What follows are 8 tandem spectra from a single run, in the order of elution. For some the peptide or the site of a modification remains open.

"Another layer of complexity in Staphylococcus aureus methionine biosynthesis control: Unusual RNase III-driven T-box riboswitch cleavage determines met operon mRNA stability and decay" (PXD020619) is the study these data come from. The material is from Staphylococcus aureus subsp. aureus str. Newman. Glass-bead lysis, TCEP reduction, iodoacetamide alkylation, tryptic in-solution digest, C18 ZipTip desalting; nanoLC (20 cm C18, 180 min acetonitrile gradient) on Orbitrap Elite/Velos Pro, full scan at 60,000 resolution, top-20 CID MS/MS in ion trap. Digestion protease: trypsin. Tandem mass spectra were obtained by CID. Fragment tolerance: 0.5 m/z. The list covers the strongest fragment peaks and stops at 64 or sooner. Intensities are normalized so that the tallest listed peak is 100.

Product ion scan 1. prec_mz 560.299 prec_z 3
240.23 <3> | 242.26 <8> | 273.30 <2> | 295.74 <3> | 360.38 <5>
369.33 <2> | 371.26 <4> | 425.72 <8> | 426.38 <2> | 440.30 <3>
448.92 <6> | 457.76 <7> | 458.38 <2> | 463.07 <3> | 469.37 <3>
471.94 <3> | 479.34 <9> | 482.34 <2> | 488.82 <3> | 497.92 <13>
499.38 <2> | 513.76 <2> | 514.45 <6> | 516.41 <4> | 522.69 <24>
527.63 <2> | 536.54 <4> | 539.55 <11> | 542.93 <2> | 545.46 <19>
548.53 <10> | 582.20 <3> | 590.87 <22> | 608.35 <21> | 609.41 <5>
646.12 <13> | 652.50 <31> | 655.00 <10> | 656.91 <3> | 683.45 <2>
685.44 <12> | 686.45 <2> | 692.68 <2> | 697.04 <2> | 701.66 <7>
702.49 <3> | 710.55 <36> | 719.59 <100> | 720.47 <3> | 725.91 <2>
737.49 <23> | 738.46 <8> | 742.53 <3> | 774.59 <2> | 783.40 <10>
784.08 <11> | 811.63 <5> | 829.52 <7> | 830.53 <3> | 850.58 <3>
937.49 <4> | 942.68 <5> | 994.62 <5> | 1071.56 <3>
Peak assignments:
240.23,y3++
242.26,b2
371.26,b3
425.72,y6++
469.37,y7++
471.94,b8++
479.34,y3
482.34,b4-NH3
497.92,y8++
499.38,b4
522.69,y12+++
536.54,b9++
590.87,y9++
608.35,y4
609.41,y4 M+1
646.12,y10-H2O++
655.00,y10++
685.44,b5
686.45,b5 M+1
710.55,y11-H2O++
719.59,y11++
737.49,y5
738.46,y5 M+1
742.53,b6
783.40,y12++
829.52,b7
830.53,b7 M+1
850.58,y6
937.49,y7
942.68,b8
994.62,y8
1071.56,b9
Top hit: IKEQWGSLEEFK(+57.02)K
Posterior probability: 0.50
Alternatives: IKEQWGSLEEFKK(+57.02), probability 0.25
These differ only in where the modification sits.
Measured neutral mass: 1677.875 Da

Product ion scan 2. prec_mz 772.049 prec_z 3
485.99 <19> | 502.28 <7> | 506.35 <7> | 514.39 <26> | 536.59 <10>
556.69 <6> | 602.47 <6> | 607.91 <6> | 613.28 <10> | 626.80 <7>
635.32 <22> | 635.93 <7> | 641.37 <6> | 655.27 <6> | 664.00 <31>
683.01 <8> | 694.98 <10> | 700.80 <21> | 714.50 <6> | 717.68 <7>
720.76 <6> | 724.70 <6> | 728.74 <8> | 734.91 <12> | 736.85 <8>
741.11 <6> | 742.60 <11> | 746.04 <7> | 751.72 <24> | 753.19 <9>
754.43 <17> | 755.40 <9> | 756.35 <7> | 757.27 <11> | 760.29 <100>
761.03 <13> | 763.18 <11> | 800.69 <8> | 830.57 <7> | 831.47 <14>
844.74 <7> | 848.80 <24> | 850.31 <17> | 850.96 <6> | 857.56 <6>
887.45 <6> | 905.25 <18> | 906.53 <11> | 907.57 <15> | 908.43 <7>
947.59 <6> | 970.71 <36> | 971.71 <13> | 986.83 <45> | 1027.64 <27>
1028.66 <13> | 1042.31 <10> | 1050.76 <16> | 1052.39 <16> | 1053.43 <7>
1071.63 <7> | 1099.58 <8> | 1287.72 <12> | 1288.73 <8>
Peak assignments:
506.35,b4
514.39,y9++
602.47,y5
742.60,b14++
831.47,y7
848.80,y16++
905.25,y17++
970.71,b18++
986.83,y18++
1027.64,y9
1028.66,y9 M+1
1050.76,y19++
1099.58,b10
1287.72,b12
1288.73,b12 M+1
Top hit: DVQYLNAHGTSTPVGD(+57.02)LNEVK
Posterior probability: 0.45
Alternatives: DVQYLNAHGTSTPVGDLNE(+57.02)VK, probability 0.15; DVQYLNAH(+57.02)GTSTPVGDLNEVK, probability 0.10
These differ only in where the modification sits.
Measured neutral mass: 2313.125 Da

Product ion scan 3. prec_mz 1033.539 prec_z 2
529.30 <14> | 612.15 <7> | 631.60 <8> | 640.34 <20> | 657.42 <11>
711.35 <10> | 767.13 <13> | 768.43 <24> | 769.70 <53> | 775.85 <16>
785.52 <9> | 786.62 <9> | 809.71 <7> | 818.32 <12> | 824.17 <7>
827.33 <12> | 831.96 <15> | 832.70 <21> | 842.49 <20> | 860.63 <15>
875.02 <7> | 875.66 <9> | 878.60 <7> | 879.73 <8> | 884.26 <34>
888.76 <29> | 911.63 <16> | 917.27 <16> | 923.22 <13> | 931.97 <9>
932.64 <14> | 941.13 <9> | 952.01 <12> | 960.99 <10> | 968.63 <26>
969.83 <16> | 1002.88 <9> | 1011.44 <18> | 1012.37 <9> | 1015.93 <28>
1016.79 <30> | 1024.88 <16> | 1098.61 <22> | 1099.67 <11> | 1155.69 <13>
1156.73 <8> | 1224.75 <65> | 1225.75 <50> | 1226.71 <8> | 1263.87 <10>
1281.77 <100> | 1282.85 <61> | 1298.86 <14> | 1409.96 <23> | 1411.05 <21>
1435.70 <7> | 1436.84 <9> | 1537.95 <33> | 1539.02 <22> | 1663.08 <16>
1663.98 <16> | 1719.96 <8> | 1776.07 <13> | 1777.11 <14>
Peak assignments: nothing assigned
Top hit: no reliable match
Measured neutral mass: 2065.063 Da

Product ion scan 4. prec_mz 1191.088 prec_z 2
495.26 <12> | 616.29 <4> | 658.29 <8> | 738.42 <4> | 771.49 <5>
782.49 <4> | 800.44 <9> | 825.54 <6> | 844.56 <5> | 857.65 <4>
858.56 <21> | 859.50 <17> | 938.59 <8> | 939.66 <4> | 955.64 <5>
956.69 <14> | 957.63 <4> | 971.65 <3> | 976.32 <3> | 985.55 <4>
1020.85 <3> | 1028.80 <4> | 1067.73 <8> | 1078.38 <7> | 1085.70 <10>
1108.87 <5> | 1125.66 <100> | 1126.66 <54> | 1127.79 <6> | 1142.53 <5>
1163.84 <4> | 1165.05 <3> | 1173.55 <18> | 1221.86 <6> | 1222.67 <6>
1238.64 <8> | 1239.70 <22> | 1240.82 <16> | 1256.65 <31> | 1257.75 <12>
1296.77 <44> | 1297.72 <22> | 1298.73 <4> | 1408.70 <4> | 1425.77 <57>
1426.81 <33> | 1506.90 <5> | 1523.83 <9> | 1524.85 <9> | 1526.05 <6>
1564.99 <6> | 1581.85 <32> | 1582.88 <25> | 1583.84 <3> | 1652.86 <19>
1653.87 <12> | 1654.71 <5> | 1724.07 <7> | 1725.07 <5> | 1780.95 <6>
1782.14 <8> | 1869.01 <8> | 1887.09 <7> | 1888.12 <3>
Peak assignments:
495.26,y4
658.29,y5
771.49,y6
782.49,b8-H2O
800.44,b8
857.65,b9
858.56,y7
938.59,b10-H2O
956.69,b10
957.63,b10 M+1
971.65,y8
985.55,y19++
1028.80,y9
1067.73,b11-H2O
1078.38,y21++
1085.70,b11
1125.66,y10
1126.66,y10 M+1
1142.53,b12
1221.86,y11-H2O
1238.64,b13-H2O
1239.70,y11
1240.82,y11 M+1
1256.65,b13
1257.75,b13 M+1
1296.77,y12
1297.72,y12 M+1
1408.70,y13-NH3
1425.77,y13
1426.81,y13 M+1
1523.83,b16
1581.85,y15
1582.88,y15 M+1
1652.86,y16
1653.87,y16 M+1
1724.07,b18
1725.07,b18 M+1
1782.14,y17
1887.09,b19
1888.12,b19 M+1
Top hit: IINATSQ(+0.98)AGVEGNPGLSLYC(+57.02)STK
Posterior probability: 0.60
Alternatives: IIN(+0.98)ATSQAGVEGNPGLSLYC(+57.02)STK, probability 0.30
These differ only in where the modification sits.
Measured neutral mass: 2380.161 Da

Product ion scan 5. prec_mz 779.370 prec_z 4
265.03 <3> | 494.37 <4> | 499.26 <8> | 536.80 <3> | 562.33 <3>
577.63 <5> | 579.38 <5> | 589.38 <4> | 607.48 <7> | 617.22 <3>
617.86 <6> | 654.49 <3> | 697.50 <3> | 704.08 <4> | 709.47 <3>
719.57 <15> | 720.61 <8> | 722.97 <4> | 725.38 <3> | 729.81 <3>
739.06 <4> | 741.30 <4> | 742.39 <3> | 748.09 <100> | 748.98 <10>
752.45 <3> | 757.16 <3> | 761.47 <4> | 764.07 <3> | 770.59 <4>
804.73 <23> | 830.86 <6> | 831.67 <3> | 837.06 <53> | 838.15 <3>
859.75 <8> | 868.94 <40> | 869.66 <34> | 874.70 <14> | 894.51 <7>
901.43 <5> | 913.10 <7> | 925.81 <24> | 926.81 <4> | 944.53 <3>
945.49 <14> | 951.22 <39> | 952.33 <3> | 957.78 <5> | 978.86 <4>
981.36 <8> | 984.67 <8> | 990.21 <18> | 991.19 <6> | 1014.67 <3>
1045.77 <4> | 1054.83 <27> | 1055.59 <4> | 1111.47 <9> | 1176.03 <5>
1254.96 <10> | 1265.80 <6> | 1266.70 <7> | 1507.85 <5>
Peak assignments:
265.03,b2
494.37,b4
748.09,y12++
804.73,y13++
837.06,y21+++
859.75,b15++
868.94,y14++
874.70,y22+++
894.51,b8
925.81,y15++
951.22,y24+++
984.67,y25+++
990.21,y16++
1054.83,y17++
1111.47,y18++
1254.96,y21++
1507.85,b13
Top hit: YTNDLGTEIEEIEIPEDH(+57.02)LDRAEEAR
Posterior probability: 0.35
Alternatives: YTNDLGTEIEEIEIPEDHLDRAE(+57.02)EAR, probability 0.10; YTNDLGTEIEEIEIPEDHLDRAEE(+57.02)AR, probability 0.10; YTNDLGTEIEEIEIPEDHLD(+57.02)RAEEAR, probability 0.10
These differ only in where the modification sits.
Measured neutral mass: 3113.451 Da

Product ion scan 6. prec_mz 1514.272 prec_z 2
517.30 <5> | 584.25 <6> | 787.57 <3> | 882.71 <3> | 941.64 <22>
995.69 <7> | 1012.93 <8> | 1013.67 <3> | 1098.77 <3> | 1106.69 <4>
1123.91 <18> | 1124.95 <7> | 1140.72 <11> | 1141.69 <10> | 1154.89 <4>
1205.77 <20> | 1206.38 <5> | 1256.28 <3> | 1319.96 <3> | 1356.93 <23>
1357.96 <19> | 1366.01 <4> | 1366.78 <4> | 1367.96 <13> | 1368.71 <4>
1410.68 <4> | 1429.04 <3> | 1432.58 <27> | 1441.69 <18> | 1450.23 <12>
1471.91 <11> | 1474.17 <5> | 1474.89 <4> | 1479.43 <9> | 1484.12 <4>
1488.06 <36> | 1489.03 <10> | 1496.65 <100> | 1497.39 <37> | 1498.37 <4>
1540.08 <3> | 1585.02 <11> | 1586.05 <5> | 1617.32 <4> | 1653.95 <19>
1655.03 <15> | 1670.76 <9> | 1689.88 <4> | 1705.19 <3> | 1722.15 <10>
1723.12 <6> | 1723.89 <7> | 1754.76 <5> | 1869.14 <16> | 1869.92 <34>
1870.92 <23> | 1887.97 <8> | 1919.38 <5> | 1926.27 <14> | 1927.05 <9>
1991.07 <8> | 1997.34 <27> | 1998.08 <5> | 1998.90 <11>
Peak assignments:
517.30,y4
941.64,y8
995.69,y9-NH3
1013.67,b9-NH3
1106.69,y20++
1140.72,b11-H2O
1205.77,y22++
1256.28,b23++
1319.96,y24++
1367.96,y25-H2O++
1450.23,y26++
1653.95,b15-NH3
1655.03,b15-NH3 M+1
1670.76,b15
1754.76,b16-NH3
1869.92,y16
1870.92,y16 M+1
1998.90,b18-NH3
Top hit: QFNNNPTTIAGFHLDTDQ(+0.98)APVLDELKK
Posterior probability: 0.35
Alternatives: QFNNNPTTIAGFHLDTDQAPVLDELKK with an M+1 precursor, probability 0.25; QFNN(+0.98)NPTTIAGFHLDTDQAPVLDELKK, probability 0.15; QFN(+0.98)NNPTTIAGFHLDTDQAPVLDELKK, probability 0.10
Either deamidation, or the instrument picked a heavier isotope.
Measured neutral mass: 3026.529 Da

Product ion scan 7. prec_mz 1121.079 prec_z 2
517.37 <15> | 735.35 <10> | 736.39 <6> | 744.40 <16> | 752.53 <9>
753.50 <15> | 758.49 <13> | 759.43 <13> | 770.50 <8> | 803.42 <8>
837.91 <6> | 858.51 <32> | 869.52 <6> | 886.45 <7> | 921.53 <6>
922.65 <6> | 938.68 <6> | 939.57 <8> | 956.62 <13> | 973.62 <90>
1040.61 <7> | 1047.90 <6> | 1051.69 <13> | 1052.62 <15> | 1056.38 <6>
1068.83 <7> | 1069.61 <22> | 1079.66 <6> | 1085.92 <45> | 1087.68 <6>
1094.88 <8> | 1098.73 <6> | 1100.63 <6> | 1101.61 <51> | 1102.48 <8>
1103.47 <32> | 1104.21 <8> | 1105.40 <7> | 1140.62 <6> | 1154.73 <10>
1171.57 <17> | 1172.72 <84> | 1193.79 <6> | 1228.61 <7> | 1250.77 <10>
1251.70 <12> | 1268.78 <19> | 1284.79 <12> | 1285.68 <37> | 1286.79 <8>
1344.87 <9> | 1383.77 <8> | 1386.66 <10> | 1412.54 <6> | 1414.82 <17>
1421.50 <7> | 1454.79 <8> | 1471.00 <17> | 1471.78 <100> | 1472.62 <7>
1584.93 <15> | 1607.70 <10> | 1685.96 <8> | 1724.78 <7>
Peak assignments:
517.37,y4
744.40,y6
752.53,b7-H2O
753.50,b7-NH3
770.50,b7
858.51,y7
939.57,b9-NH3
956.62,b9
973.62,y8
1051.69,b10-H2O
1052.62,b10-NH3
1069.61,b10
1101.61,y9
1102.48,y9 M+1
1140.62,b11
1154.73,y10-H2O
1172.72,y10
1250.77,b12-H2O
1251.70,b12-NH3
1268.78,b12
1285.68,y11
1286.79,y11 M+1
1383.77,b13
1414.82,y12
1454.79,y13-NH3
1471.78,y13
1472.62,y13 M+1
1584.93,y14
1685.96,y15
1724.78,b16
Top hit: VDLNNTIGEIAQN(+0.98)NNLTQLR
Posterior probability: 0.95
Backbone bonds with an ion: 11 of 19 | Measured neutral mass: 2240.143 Da

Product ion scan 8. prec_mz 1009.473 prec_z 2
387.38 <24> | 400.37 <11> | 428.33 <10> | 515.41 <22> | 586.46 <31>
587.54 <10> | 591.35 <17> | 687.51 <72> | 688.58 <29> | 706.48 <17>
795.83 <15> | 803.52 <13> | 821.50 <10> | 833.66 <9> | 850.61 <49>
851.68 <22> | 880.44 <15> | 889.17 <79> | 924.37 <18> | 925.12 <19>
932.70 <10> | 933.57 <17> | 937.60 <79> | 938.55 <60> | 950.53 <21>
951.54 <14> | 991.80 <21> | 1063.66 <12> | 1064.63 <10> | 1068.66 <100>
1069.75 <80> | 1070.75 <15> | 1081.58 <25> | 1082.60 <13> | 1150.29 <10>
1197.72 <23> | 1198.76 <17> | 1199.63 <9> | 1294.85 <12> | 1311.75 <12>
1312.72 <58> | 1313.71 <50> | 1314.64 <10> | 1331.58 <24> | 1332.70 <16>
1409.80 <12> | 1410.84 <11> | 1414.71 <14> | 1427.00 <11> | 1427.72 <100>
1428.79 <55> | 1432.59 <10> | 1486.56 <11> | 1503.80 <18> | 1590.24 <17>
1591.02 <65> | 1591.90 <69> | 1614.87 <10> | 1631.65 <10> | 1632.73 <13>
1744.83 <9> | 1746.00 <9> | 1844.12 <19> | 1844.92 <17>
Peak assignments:
387.38,y3
400.37,a4
428.33,b4
515.41,y4
586.46,y5
587.54,y5 M+1
591.35,b5
687.51,y6
688.58,y6 M+1
706.48,b6
803.52,b7-H2O
821.50,b7
850.61,y7
851.68,y7 M+1
889.17,y14++
937.60,y8
938.55,y8 M+1
950.53,b8
951.54,b8 M+1
1068.66,y9
1069.75,y9 M+1
1081.58,b9
1082.60,b9 M+1
1197.72,y10
1198.76,y10 M+1
1312.72,y11
1313.71,y11 M+1
1331.58,b11
1332.70,b11 M+1
1409.80,y12-H2O
1410.84,y12-H2O M+1
1414.71,b12-H2O
1427.72,y12
1428.79,y12 M+1
1432.59,b12
1503.80,b13
1591.02,y13
1591.90,y13 M+1
1631.65,b14
1744.83,b15
1746.00,b15 M+1
Top hit: VAAWYDN(+0.98)EMSYTAQLVR
Posterior probability: 0.98
Backbone bonds with an ion: 13 of 16 | Measured neutral mass: 2016.931 Da